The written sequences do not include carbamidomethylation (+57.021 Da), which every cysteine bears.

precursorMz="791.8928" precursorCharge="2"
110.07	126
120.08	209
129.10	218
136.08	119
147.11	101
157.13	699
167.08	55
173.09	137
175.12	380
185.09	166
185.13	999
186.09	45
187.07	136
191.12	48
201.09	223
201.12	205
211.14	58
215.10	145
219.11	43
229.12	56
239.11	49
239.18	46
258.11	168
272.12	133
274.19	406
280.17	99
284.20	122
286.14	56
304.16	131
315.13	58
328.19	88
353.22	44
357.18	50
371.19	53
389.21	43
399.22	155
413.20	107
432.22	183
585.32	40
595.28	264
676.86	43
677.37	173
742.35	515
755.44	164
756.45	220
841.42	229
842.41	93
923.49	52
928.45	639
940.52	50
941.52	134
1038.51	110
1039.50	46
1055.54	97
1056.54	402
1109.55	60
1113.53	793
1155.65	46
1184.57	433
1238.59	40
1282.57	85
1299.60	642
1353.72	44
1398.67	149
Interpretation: ALVDAGQSVFYQER (confidence 90%)
PTMs: none | Formula: C70H107N19O23 | Error: -4.8 ppm | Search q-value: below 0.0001
Explained peaks:
120.08	imm. F
136.08	imm. Y
157.13	a2
175.12	y1
185.13	b2
186.09	int. GQ
187.07	int. DA
215.10	int. VD
258.11	int. QE
284.20	b3
286.14	int. VDA
304.16	y2
328.19	int. LVD
399.22	b4
432.22	y3
595.28	y4
742.35	y5
841.42	y6
928.45	y7
1038.51	y8-H2O
1039.50	y8-NH3
1113.53	y9
1184.57	y10
1282.57	y11-NH3
1299.60	y11
1398.67	y12
Apparently also in the isolation window: EVPSLDGQPVAVDVR (2+, m/z 790.92): b2 229.12, y2 274.19, y3 389.21, b4 413.20, y7 755.44, y9 940.52

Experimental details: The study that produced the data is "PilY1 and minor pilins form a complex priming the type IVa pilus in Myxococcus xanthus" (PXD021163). Sample organism: Myxococcus xanthus DK 1622. Sample details: strain: DK1622 derivative. Enzyme: trypsin. Source instrument: Q Exactive.